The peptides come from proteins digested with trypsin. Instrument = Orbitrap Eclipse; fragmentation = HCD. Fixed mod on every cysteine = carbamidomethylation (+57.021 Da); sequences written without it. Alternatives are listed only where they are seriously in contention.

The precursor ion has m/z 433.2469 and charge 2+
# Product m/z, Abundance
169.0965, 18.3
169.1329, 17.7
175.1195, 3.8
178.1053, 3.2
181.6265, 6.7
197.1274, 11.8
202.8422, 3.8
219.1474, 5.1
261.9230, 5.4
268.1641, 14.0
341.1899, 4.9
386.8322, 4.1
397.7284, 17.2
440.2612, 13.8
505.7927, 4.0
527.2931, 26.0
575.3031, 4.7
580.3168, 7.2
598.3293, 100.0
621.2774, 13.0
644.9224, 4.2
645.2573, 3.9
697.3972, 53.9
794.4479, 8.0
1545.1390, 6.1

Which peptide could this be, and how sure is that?
APVASPRPA, probability 99%

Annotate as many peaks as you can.
598.3293: y6, 697.3972: y7, 527.2931: y5, 169.0965: b2, 169.1329: PV-CO internal, 397.7284: y8^2, 268.1641: b3, 440.2612: y4, 197.1274: PV internal, 794.4479: y8, 580.3168: y6-H2O, 341.1899: SPR internal

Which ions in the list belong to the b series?
b2 and b3.

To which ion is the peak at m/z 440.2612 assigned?
Ion y4 is the peak at m/z 440.2612: the last 4 residues (PRPA), charge 1+.